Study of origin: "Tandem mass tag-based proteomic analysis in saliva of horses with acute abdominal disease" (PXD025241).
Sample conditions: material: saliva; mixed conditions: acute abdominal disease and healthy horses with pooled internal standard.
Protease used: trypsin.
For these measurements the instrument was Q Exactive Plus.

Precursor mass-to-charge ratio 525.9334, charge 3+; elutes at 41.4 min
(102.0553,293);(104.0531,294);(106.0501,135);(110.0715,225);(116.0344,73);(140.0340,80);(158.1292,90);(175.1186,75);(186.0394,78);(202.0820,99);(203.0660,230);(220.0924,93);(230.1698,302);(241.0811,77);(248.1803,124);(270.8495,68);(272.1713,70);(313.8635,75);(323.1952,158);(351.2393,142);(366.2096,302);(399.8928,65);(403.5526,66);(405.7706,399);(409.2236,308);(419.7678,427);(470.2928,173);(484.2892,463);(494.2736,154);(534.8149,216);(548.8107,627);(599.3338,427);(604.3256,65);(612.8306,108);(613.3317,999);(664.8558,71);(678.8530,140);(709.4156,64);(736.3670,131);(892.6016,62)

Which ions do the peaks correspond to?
{"351.2393": "b2++", "419.7678": "b3++", "484.2892": "b4++", "548.8107": "b5++", "613.3317": "b6++", "604.3256": "b6-H2O++", "102.0553": "imm E", "104.0531": "imm M", "110.0715": "imm H", "230.1698": "tag ion"}

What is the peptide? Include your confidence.
[+229.1629]-K[+229.1629]NHEEEM[+15.9949]NA
Confidence in the match: highly likely, 95%
Other possibilities: none in contention

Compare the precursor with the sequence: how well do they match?
The mass error is +1.2 ppm, as the calculated m/z is 525.9328.

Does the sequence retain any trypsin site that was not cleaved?
The number of missed sites is 1: after K1.